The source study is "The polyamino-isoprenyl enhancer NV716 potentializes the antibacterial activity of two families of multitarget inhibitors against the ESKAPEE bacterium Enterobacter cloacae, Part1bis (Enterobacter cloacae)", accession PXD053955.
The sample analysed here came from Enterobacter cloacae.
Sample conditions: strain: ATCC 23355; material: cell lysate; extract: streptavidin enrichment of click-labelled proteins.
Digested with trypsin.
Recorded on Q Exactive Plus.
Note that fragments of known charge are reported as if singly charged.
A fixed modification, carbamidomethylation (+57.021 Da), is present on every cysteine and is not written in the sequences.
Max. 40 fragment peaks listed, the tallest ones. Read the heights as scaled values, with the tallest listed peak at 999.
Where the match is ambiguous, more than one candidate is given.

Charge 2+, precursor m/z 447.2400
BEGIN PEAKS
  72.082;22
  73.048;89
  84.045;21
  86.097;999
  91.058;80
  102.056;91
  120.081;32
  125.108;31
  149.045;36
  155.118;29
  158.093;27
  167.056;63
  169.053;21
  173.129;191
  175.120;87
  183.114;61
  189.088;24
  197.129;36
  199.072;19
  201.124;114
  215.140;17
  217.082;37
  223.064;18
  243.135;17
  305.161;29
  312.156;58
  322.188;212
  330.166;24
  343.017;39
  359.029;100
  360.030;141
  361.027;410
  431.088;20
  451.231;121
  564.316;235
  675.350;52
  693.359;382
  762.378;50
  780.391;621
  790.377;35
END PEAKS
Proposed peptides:
1. LSEIEFR 0.99
Modified residues: none
Elemental formula: C40H64N10O13
Monoisotopic mass: 892.4654 Da
Explained intensity: 75%
Cleavages seen: 6 of 6
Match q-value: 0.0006
Order not fixed by the main ion series: none
Peaks accounted for:
BEGIN PEAKS
  72.082;22 (?)
  73.048;89 (?)
  84.045;21 (imm(E-H2O))
  86.097;999 (imm(L/I))
  91.058;80 (?)
  102.056;91 (imm(E))
  120.081;32 (imm(F))
  125.108;31 (?)
  149.045;36 (?)
  155.118;29 (?)
  158.093;27 (y1-NH3)
  167.056;63 (?)
  169.053;21 (?)
  173.129;191 (a2)
  175.120;87 (y1)
  183.114;61 (b2-H2O)
  189.088;24 (internal SE-CO)
  197.129;36 (?)
  199.072;19 (internal SE-H2O)
  201.124;114 (b2)
  215.140;17 (internal EI-CO)
  217.082;37 (internal SE)
  223.064;18 (?)
  243.135;17 (internal EI)
  305.161;29 (y2-NH3)
  312.156;58 (b3-H2O)
  322.188;212 (y2)
  330.166;24 (b3)
  343.017;39 (?)
  359.029;100 (?)
  360.030;141 (?)
  361.027;410 (?)
  431.088;20 (?)
  451.231;121 (y3)
  564.316;235 (y4)
  675.350;52 (y5-H2O)
  693.359;382 (y5)
  762.378;50 (y6-H2O)
  780.391;621 (y6)
  790.377;35 (?)
END PEAKS